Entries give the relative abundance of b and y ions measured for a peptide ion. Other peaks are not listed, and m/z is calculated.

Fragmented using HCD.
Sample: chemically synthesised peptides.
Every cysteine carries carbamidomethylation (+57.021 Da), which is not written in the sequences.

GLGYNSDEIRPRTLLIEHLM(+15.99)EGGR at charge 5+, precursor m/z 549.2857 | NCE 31
171.113	100	b2
175.119	11	y1
228.134	24	b3
289.162	19	y3
339.666	28	y6++
408.195	27	y7++
418.204	34	y4
546.631	9	y14+++
565.240	56	y5
600.332	8	b16+++
636.360	22	y16+++
642.342	5	y11++
678.324	22	y6
784.741	16	y20+++

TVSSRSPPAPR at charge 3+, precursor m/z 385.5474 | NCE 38
175.119	54	y1
201.123	9	b2
269.161	11	y5++
272.172	20	y2
434.243	8	y8++
440.262	29	y4
477.759	100	y9++
527.294	18	y10++
537.314	45	y5
624.346	33	y6

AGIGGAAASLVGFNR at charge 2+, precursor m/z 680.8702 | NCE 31
129.066	3	b2
175.119	10	y1
242.150	14	b3
289.162	12	y2
299.171	17	b4
356.193	10	b5
427.230	21	b6
432.240	1	y8++
436.230	11	y3
467.759	1	y9++
493.252	82	y4
498.267	15	b7
531.788	1	y11++
560.299	3	y12++
569.304	9	b8
592.320	57	y5
616.841	3	y13++
645.352	1	y14++
656.336	5	b9
705.404	32	y6
769.420	2	b10
792.436	97	y7
863.473	98	y8
868.489	1	b11
934.510	100	y9
1005.548	28	y10
1062.569	41	y11
1119.591	83	y12
1232.675	1	y13

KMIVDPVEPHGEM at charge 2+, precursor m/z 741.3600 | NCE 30
150.058	4	y1
260.143	17	b2
279.101	1	y2
336.122	1	y3
342.691	1	b6++
373.227	31	b3
392.225	1	b7++
448.203	4	y8++
456.747	1	b8++
472.295	24	b4
473.181	21	y4
505.273	1	b9++
505.716	1	y9++
570.234	100	y5
573.802	13	b10++
587.322	45	b5
602.313	10	b11++
611.792	1	y11++
666.834	20	b12++
677.312	1	y12++
684.375	2	b6
699.277	12	y6
783.443	7	b7
798.345	3	y7
895.398	75	y8
912.486	28	b8
1009.539	4	b9
1010.425	22	y9
1109.493	16	y10
1146.598	3	b10
1222.577	13	y11
1353.618	6	y12

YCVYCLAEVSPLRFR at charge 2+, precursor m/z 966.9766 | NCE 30
175.119	72	y1
322.187	21	y2
324.101	96	b2
423.170	100	b3
437.767	8	y7++
586.233	12	b4
594.348	7	y10++
674.364	26	y11++
688.425	29	y5
755.895	23	y12++
775.457	23	y6
805.430	36	y13++
874.526	79	y7
885.445	31	y14++
930.385	11	b7
1003.568	10	y8
1059.427	28	b8
1074.605	26	y9
1158.496	7	b9
1187.690	9	y10
1347.720	11	y11
1510.783	10	y12
1758.834	8	b14

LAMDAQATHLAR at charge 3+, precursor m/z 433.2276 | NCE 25
175.119	6	y1
185.128	32	b2
246.156	6	y2
248.653	1	y4++
316.169	1	b3
334.696	3	y6++
359.240	7	y3
398.725	6	y7++
434.243	32	y8++
491.757	44	y9++
496.299	11	y4
557.277	100	y10++
592.796	64	y11++
597.347	18	y5
630.292	1	b6
668.384	29	y6
796.442	10	y7
867.480	8	y8
939.435	2	b9
982.506	8	y9

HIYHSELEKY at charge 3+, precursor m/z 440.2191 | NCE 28
182.081	100	y1
251.150	28	b2
276.140	45	b4++
310.176	27	y2
319.656	21	b5++
384.177	60	b6++
414.214	24	b3
439.219	9	y3
440.719	34	b7++
453.222	10	y7++
505.241	35	b8++
534.753	12	y8++
551.273	16	b4
552.303	23	y4
569.288	21	b9++
591.295	18	y9++
638.305	4	b5
681.345	13	y5
767.347	15	b6
768.377	27	y6
880.431	13	b7
905.436	15	y7
1009.474	24	b8